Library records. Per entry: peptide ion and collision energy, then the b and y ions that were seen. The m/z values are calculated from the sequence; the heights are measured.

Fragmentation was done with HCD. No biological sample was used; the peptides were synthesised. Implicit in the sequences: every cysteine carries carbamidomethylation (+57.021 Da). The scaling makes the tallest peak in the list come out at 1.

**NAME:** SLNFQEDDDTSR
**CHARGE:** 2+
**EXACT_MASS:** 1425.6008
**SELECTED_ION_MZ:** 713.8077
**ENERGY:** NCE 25
peak_mz | Height | label
---: | ---: | ---:
175.119 | 0.03 | y1
201.123 | 0.41 | b2
262.151 | 0.07 | y2
315.166 | 0.56 | b3
363.199 | 0.12 | y3
462.235 | 0.27 | b4
478.226 | 0.11 | y4
483.194 | 0.08 | y8 2+
556.728 | 0.16 | y9 2+
590.293 | 0.09 | b5
593.253 | 0.16 | y5
613.750 | 0.45 | y10 2+
670.292 | 0.04 | y11 2+
708.279 | 0.49 | y6
719.336 | 0.05 | b6
834.363 | 0.01 | b7
837.322 | 1.00 | y7
965.381 | 0.98 | y8
1112.449 | 0.65 | y9
1226.492 | 0.42 | y10

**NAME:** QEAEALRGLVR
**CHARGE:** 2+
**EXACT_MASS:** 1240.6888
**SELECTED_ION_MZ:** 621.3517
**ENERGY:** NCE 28
peak_mz | Height | label
---: | ---: | ---:
175.119 | 0.56 | y1
258.108 | 0.09 | b2
274.187 | 0.03 | y2
329.146 | 0.02 | b3
392.761 | 0.35 | y7 2+
444.293 | 0.13 | y4
492.801 | 1.00 | y9 2+
557.322 | 0.04 | y10 2+
798.410 | 0.07 | b7
1067.584 | 0.32 | b10

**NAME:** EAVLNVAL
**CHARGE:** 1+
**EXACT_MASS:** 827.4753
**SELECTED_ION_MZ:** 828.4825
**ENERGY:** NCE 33
peak_mz | Height | label
---: | ---: | ---:
132.102 | 0.03 | y1
201.087 | 0.50 | b2
203.139 | 0.05 | y2
300.155 | 1.00 | b3
413.239 | 0.22 | b4
527.282 | 0.47 | b5
626.351 | 0.43 | b6
697.388 | 0.06 | b7